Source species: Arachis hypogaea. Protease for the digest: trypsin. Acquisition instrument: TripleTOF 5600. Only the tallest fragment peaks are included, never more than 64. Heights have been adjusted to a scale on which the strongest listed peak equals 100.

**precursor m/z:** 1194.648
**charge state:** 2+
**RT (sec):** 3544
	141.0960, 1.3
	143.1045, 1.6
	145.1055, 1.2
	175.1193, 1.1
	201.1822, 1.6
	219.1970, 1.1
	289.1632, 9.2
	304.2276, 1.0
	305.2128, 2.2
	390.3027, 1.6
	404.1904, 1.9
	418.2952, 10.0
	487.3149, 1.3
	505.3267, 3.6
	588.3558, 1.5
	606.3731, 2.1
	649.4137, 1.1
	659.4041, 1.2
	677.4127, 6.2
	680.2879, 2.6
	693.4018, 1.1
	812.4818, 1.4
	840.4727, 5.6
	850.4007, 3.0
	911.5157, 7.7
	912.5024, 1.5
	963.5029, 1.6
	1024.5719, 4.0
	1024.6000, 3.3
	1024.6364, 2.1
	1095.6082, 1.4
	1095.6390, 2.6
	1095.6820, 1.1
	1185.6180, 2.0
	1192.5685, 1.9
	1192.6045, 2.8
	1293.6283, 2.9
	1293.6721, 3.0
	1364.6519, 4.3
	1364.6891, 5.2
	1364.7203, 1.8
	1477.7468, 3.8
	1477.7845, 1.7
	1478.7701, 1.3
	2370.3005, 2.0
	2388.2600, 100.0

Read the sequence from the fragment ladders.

At charge 2+, a precursor m/z of 1194.648 gives a neutral mass of 2387.281 Da.

y ions read from the C-terminal end; the starting point is water plus a proton (19.018):
y1 175.1193: +156.1015 = R
y2 289.1632: +114.0439 = N
y3 404.1904: +115.0272 = D
y5 680.2879: +276.0975 = a gap, perhaps E + F, or E + M(+15.99)
y7 850.4007: +170.1128 = a gap, perhaps A + V, or G + L/I
y8 963.5029: +113.1022 = L/I
y(n) 1192.6045: +229.1016 = a gap, perhaps Q + T
y(n) 1364.6891: +172.0846 = a gap, perhaps A + T
Spacing between the final y ion and MH+: 1023.60 = a stretch of undetermined residues

b series, N-terminal residue first, counted from a proton (1.007):
b1 418.2952: +417.2879 = L/I with the terminal +304.21
b2 505.3267: +87.0315 = S
b3 606.3731: +101.0464 = T
b4 677.4127: +71.0396 = A
b5 840.4727: +163.0600 = Y
b6 911.5157: +71.0430 = A
b7 1024.6000: +113.0843 = L/I
b8 1095.6390: +71.0390 = A

Joining the ladders at b 1095.6390 and y 1192.6045: 101.05 = T

Putting the steps together: [iTRAQ8plex]-LSTAYALAT[gap 229.1016]L[gap 170.1128][gap 276.0975]DNR. This is not a full sequence. Each L may be isoleucine.

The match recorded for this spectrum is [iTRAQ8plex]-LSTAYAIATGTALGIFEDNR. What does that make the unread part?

229.1016 = GTA (calculated 229.106)
170.1128 = GI (calculated 170.106)
276.0975 = FE (calculated 276.111)
Its calculated mass is 2387.264 Da, and the precursor gives 2387.281.

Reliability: 99%
Peak annotations:
175.1193 → y1 +R
289.1632 → y2 +N
404.1904 → y3 +D
680.2879 → y5 +FE
850.4007 → y7 +GI
963.5029 → y8 +L
1192.6045 → y11 +GTA
1293.6283 → y12 +T
1364.6891 → y13 +A
1477.7468 → y14 +I
418.2952 → b1 +[iTRAQ8plex]-L
505.3267 → b2 +S
606.3731 → b3 +T
677.4127 → b4 +A
840.4727 → b5 +Y
911.5157 → b6 +A
1024.6000 → b7 +I
1095.6390 → b8 +A
487.3149 → b2-H2O
588.3558 → b3-H2O
659.4041 → b4-H2O
390.3027 → a1
812.4818 → a5
1185.6180 → precursor-H2O^2+
2388.2600 → precursor
305.2128 → intact tag